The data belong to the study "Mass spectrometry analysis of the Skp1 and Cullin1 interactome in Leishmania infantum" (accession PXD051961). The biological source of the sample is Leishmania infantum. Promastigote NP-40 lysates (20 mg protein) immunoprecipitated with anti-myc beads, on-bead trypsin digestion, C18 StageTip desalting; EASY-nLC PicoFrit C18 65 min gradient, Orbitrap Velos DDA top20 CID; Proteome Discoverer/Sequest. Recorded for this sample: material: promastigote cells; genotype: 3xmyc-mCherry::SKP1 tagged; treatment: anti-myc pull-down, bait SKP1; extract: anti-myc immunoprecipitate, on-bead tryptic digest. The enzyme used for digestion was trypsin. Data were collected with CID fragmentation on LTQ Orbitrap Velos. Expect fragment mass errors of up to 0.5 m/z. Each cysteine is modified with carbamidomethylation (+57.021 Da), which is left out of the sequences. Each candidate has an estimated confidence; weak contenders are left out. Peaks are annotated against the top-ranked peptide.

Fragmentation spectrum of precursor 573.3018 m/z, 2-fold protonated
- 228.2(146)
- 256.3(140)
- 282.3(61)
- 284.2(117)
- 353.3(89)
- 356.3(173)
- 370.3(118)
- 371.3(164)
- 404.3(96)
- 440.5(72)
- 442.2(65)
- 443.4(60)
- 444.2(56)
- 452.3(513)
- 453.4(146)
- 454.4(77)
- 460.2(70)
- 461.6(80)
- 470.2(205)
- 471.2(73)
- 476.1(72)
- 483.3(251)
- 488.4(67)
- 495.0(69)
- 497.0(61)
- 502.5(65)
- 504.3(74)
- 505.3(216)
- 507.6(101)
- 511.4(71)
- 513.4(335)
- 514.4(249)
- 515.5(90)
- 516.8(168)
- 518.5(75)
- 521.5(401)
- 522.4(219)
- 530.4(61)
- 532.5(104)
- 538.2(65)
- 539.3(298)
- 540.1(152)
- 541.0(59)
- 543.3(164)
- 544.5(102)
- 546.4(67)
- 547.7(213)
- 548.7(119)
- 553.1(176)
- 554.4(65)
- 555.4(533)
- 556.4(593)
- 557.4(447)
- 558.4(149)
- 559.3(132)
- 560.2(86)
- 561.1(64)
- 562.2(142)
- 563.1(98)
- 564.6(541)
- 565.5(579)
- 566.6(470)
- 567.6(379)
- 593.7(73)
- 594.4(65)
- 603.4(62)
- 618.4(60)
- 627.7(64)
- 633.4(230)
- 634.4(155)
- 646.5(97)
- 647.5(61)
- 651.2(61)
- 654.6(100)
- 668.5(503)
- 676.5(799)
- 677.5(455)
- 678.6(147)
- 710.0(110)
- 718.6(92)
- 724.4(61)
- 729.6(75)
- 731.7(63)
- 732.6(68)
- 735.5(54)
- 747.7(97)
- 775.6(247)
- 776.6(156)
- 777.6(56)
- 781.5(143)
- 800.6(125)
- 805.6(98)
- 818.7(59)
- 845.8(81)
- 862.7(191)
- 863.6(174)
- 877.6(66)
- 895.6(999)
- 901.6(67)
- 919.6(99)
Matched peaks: 513.4 = y5, 676.5 = y6 +Y, 775.6 = y7 +V, 862.7 = y8 +S, 284.2 = b3 +DPA, 371.3 = b4 +S, 470.2 = b5 +V, 633.4 = b6 +Y, 228.2 = y2-H2O, 353.3 = b4-H2O, 452.3 = b5-H2O, 256.3 = a3, 564.6 = parent-H2O++, 453.4 = b5-H2O M+1, 471.2 = b5 M+1, 677.5 = y6 M+1, 776.6 = y7 M+1
First choice: DPASVYPGIAR 0.95
Modified residues: none
Molecular formula: C51H80N14O16
Calculated monoisotopic mass: 1144.5877 Da
Precursor error: +1.2 ppm
Intensity explained: 27%
Cleavages seen: 4 of 10
Protein: very-long-chain (3R)-3-hydroxyacyl-CoA dehydratase (LINF_050007700, A0A6L0WJZ5)